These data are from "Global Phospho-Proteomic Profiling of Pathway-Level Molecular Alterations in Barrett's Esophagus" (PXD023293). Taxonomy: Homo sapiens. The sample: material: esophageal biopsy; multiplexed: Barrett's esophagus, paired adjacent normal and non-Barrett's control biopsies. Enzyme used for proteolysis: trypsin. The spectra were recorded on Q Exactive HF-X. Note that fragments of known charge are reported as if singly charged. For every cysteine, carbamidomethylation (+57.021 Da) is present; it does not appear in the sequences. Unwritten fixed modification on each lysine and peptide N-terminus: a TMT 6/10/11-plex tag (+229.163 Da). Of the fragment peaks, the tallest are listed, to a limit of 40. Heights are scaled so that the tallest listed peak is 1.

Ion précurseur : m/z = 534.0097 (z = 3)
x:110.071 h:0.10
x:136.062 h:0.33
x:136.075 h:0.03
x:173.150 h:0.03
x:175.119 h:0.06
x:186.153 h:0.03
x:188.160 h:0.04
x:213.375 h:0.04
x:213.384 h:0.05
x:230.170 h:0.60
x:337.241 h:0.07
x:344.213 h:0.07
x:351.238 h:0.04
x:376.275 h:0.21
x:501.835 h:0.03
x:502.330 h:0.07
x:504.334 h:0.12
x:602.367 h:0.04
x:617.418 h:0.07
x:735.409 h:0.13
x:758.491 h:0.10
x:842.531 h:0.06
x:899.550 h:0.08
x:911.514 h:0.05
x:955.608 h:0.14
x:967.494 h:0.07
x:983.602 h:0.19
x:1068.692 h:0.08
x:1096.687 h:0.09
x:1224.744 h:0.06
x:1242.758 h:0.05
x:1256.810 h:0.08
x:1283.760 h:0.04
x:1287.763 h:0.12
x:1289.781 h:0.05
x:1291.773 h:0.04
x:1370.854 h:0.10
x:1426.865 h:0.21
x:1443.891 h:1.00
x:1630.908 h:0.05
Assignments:
m/z 376.275: y1 +K
m/z 504.334: y2 +Q
m/z 617.418: y3 +L
m/z 842.531: y5 +PQ
m/z 899.550: y6 +G
m/z 1256.810: y7 +K
m/z 344.213: b1 +N
m/z 351.238: b2^2 +K
m/z 758.491: b3 +G
m/z 983.602: b5 +PQ
m/z 1096.687: b6 +L
m/z 1224.744: b7 +Q
m/z 955.608: a5
m/z 1068.692: a6
m/z 230.170: intact tag
Assignment: NKGPQLQK
Match confidence: 0.99
Modifications: only the fixed ones | Chemical formula: C63[13C]12H129N16[15N]3O18 | Precursor mass error: -0.2 ppm | Backbone bonds with an ion: 6 of 7 | Source protein: Uncharacterized protein FLJ45252 (Q6ZSR9) | Species: Homo sapiens